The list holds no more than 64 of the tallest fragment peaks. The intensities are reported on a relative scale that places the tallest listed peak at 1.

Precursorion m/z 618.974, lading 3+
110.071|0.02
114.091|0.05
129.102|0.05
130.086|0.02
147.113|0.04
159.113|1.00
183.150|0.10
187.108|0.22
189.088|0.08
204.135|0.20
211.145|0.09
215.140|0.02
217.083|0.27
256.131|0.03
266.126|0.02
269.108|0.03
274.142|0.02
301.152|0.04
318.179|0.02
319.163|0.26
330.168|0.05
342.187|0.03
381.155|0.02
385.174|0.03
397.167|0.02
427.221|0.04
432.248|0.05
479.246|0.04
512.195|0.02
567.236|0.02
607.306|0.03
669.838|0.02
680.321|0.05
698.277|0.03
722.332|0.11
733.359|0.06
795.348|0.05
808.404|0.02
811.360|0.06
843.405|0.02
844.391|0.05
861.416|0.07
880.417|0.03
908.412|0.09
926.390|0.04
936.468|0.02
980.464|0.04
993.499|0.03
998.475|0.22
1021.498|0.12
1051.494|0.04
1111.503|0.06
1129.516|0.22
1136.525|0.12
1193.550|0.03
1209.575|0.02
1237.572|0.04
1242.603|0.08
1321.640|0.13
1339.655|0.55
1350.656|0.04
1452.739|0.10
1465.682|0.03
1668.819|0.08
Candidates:
* SVSELPIMHQDWLN[+0.9840]GK - 99%
Formula: C82H127N21O26S; Calculated monoisotopic mass: 1853.8982 Da; Share of listed intensity explained: 83%; Residues the ladder does not order: S1-V2, D11-W12
Peak labels: a2+ 159.113, y11+ 1339.655, internal SE 217.083, y3+ 319.163, y9+ 1129.516, y8+ 998.475, b2+ 187.108, y2+ 204.135, y11-H2O+ 1321.640, internal PIMHQD 722.332, y12+ 1452.739, internal LP-CO 183.150, internal LP 211.145, internal SE-CO 189.088, y10+ 1242.603, y14+ 1668.819, y7+ 861.416, y6+ 733.359, y9-H2O+ 1111.503, internal SEL 330.168, y4+ 432.248, y7-NH3+ 844.391, y1-H2O+ 129.102, y1+ 147.113, y8-H2O+ 980.464, internal SELP 427.221, internal PIMH 479.246, y5-NH3++ 301.152, internal PIMHQ 607.306, internal PIM 342.187, b4-H2O+ 385.174, b3-H2O+ 256.131, internal MH 269.108, b3+ 274.142, internal MHQD 512.195, y7-H2O+ 843.405, y1-NH3+ 130.086, internal HQD 381.155, internal MHQ 397.167, H immonium 110.071, internal HQDW 567.236, internal HQ 266.126

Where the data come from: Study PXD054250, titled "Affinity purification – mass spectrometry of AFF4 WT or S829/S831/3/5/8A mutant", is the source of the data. Organism of origin: Homo sapiens. Recorded for this sample: strain: HEK293T; material: cells; treatment: insulin; dose: 100 nM; time: 30 min; extract: anti-FLAG immunoprecipitation. Protein digestion was performed with trypsin. The spectra were recorded on Orbitrap Fusion Lumos. Multiply charged fragments may be listed at their singly charged m/z, since the data were charge-deconvoluted.